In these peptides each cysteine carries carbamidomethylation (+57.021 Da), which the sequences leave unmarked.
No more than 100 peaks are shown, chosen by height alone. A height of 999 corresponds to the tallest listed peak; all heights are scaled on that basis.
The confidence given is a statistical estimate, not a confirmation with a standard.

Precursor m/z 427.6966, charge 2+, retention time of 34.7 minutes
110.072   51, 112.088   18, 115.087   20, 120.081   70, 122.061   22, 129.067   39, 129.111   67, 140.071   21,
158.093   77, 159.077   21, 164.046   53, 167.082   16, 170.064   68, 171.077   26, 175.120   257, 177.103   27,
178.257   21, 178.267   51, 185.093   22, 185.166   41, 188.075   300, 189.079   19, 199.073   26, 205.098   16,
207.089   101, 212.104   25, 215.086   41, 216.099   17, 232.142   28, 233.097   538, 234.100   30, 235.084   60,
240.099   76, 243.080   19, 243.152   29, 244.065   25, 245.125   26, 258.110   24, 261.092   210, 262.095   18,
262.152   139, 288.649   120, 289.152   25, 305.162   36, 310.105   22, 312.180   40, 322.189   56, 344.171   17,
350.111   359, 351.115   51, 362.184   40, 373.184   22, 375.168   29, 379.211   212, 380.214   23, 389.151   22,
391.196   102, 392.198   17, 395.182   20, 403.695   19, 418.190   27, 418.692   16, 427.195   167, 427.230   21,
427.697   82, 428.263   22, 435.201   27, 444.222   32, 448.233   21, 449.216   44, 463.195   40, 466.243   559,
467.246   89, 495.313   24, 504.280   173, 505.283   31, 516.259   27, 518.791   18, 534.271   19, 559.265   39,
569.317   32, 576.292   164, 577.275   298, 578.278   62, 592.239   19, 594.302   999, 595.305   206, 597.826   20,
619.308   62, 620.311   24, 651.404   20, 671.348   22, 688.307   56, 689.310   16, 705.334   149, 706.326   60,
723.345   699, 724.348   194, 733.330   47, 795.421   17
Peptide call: MEQSGFR
Estimated confidence: 0.99
PTMs: none; Calculated monoisotopic mass: 853.3752 Da; Error: +4.0 ppm; Organism: Rhizobium etli; Precursor neutral mass: 853.379 Da; Order not fixed by the main ion series: none
What each peak is: 112.088 [imm. R-NH3], 120.081 [imm. F], 158.093 [y1-NH3], 175.120 [y1], 177.103 [int GF-CO], 205.098 [int GF], 216.099 [int QS], 233.097 [a2], 234.100 [a2 isotope], 240.099 [int EQ-H2O], 243.080 [b2-H2O], 258.110 [int EQ], 261.092 [b2], 262.095 [b2 isotope], 288.649 [y5-H2O 2+], 289.152 [y5-H2O 2+ isotope], 305.162 [y2-NH3], 322.189 [y2], 362.184 [y3-NH3], 379.211 [y3], 380.214 [y3 isotope], 389.151 [b3], 427.697 [precursor 2+], 448.233 [y4-H2O], 449.216 [y4-NH3], 466.243 [y4], 467.246 [y4 isotope], 576.292 [y5-H2O], 577.275 [y5-NH3], 578.278 [y5-NH3 isotope], 594.302 [y5], 595.305 [y5 isotope], 705.334 [y6-H2O], 706.326 [y6-NH3], 723.345 [y6], 724.348 [y6 isotope]

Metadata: The sample was taken from Rhizobium etli CFN 42. Sample details: strain: CFN42; material: bacteroids from root nodules; setting: symbiosis with Phaseolus vulgaris; time: 18 days post-inoculation. The digest was prepared with trypsin. Spectra were acquired by HCD fragmentation; the instrument was LTQ.